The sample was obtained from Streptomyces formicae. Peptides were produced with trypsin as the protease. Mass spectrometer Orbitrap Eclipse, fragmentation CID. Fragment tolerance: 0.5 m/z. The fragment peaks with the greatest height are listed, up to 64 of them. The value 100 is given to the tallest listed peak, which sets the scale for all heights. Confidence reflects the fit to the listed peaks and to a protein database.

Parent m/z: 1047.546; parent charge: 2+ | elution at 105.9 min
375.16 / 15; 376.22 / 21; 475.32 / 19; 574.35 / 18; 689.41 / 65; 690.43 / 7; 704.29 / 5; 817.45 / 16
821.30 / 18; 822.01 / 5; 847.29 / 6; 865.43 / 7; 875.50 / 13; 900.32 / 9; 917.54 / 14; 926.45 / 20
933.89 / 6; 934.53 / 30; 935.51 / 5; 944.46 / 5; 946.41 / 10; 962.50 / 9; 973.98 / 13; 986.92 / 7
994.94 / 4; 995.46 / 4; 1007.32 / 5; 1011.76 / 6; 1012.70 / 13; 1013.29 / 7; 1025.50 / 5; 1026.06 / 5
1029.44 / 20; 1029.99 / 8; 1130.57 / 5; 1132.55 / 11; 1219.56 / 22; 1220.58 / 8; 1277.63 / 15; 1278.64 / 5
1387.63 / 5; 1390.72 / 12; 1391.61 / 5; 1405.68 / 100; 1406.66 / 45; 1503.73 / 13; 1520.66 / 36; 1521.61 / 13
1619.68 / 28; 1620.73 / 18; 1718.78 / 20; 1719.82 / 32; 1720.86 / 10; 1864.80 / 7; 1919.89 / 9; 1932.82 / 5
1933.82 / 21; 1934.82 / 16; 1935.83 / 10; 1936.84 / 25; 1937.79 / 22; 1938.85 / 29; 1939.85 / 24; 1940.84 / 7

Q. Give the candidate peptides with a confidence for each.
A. {"[TMTpro]-AVVDWSWELLTDAER": "high"}

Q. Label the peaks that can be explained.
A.
y3: 375.16
b1: 376.22
b2: 475.32
b3: 574.35
b4: 689.41
b4 13C: 690.43
y6: 704.29
y7: 817.45
b5: 875.50
a6: 934.53
b6-H2O: 944.46
y8: 946.41
b6: 962.50
b7-H2O: 1130.57
y9: 1132.55
y10: 1219.56
y10 13C: 1220.58
b8: 1277.63
b8 13C: 1278.64
y11-H2O: 1387.63
b9: 1390.72
b9 13C: 1391.61
y11: 1405.68
y11 13C: 1406.66
b10: 1503.73
y12: 1520.66
y12 13C: 1521.61
y13: 1619.68
y13 13C: 1620.73
y14: 1718.78
b12: 1719.82
b12 13C: 1720.86
b14: 1919.89